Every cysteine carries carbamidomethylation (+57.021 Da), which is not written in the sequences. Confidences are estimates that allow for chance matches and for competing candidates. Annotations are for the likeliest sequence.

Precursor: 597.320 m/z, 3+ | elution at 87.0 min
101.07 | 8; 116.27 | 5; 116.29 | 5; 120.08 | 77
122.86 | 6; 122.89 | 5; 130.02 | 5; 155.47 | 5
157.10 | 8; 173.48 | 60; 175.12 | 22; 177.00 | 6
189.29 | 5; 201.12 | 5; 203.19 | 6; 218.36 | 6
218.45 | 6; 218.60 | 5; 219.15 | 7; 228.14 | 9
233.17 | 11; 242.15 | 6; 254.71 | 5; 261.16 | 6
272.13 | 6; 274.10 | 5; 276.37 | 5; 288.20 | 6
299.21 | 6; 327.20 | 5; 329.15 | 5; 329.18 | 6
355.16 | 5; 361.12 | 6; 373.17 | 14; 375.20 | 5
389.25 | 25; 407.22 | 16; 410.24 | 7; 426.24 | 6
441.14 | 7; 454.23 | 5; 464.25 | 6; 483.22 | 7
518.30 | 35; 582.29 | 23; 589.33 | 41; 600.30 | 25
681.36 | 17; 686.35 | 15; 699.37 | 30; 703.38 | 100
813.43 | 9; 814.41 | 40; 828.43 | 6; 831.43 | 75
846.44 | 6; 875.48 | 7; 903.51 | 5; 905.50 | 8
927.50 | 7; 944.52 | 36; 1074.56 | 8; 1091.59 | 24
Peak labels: imm. Q at 101.07, imm. F at 120.08, b2 at 157.10, y1 at 175.12, int. TV at 201.12, int. VGA at 228.14, int. FL-CO at 233.17, int. LQ at 242.15, int. FL at 261.16, b3 at 272.13, int. GDT at 274.10, y2 at 288.20, int. VGAV at 327.20, int. TVGA at 329.18, b4-H2O at 355.16, b4 at 373.17, int. GAVF at 375.20, y3 at 389.25, y7-H2O²⁺ at 407.22, b5-H2O at 454.23, y8-NH3²⁺ at 464.25, y4 at 518.30, b7-H2O at 582.29, y5 at 589.33, b7 at 600.30, b8-H2O at 681.36, y6-NH3 at 686.35, b8 at 699.37, y6 at 703.38, y7-H2O at 813.43, y7-NH3 at 814.41, b9-H2O at 828.43, y7 at 831.43, b9 at 846.44, y8-NH3 at 927.50, y8 at 944.52, y9-NH3 at 1074.56, y9 at 1091.59
ID: VGDTVGAVFLQNAETIR [high, 99%]
Formula: C78H128N22O26
Monoisotopic mass: 1788.9370 Da
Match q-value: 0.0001
Order taken from the database: V1-G2, V5-A7

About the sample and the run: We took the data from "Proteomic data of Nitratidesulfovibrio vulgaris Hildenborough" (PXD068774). Sample organism: Nitratidesulfovibrio vulgaris str. Hildenborough. Conditions of this sample: strain: Hildenborough DSM 644; material: whole cell pellet; treatment: no sulfamethoxazole; dose: 0 µM; medium: hydrogen, acetate, sulfate; time: day 31, late stationary phase; extract: tryptic digest of crude extract. Proteolysis: trypsin. Instrument: Orbitrap Fusion; fragmentation: HCD.